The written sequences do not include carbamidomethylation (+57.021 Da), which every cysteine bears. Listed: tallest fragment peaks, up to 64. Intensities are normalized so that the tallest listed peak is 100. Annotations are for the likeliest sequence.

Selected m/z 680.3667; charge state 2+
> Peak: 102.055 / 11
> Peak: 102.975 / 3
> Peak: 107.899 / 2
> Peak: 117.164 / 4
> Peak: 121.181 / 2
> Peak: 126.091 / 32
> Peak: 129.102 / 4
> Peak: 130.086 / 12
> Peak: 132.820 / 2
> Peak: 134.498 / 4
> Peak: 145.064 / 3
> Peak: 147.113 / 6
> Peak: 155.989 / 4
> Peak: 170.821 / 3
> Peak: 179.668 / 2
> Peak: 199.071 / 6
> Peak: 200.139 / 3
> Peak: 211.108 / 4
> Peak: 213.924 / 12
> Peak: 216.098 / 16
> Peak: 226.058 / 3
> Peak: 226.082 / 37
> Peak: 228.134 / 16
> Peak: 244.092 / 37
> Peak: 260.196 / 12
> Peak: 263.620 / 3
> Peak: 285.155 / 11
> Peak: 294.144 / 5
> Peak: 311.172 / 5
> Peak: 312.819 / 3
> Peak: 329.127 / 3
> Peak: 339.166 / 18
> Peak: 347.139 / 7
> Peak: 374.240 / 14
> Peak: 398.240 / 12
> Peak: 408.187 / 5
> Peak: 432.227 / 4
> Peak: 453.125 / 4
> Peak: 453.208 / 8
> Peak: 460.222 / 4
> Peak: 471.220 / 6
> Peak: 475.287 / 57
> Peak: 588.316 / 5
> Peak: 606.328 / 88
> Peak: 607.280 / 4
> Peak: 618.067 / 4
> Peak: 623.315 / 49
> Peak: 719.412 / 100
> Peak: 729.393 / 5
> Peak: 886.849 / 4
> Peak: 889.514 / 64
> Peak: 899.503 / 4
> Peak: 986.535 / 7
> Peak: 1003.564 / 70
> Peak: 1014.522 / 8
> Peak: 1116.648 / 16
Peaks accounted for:
ion	m/z
y1 +K	147.11
y2 +L	260.20
y3 +N	374.24
y4 +T	475.29
y5 +M	606.33
y6 +L	719.41
y7 +K[Acetyl]	889.51
y8 +N	1003.56
y9 +L	1116.65
b2 +EN	244.09
b4 +LN	471.22
y1-18	129.10
y1-17	130.09
y5-18	588.32
y8-17	986.54
b2-18	226.08
b3-18	339.17
b4-18	453.21
b5-18	623.32
a1	102.06
a2	216.10
internal NL-28	200.14
internal NL	228.13
internal NK[Acetyl]	285.16
internal MTN-18	329.13
internal MTN	347.14
internal LNK[Acetyl]	398.24
internal LMTN	460.22
imm. K(ac)-17	126.09
Plausible peptides:
#1 ENLNK[Acetyl]LMTNLK (99%)
Elemental formula: C58H102N16O19S; Mass error: -2.9 ppm; Bonds covered: 9 of 10; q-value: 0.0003; Measured neutral mass: 1358.719 Da; Residues the ladder does not order: E1-N2

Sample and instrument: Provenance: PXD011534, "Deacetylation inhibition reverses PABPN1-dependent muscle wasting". The specimen is from Mus musculus. The study asks how reduced PABPN1 levels cause muscle wasting by comparing proteome and acetylome of mouse muscles expressing shRNA against PABPN1 with control muscles. Acetylated peptides were enriched with anti-acetyl-lysine beads and analysed alongside total proteomes. The sample: genotype: PABPN1 knockdown (shRNA); extract: acetyl-lysine peptide enrichment. The digest was prepared with trypsin. Data were collected on Q Exactive.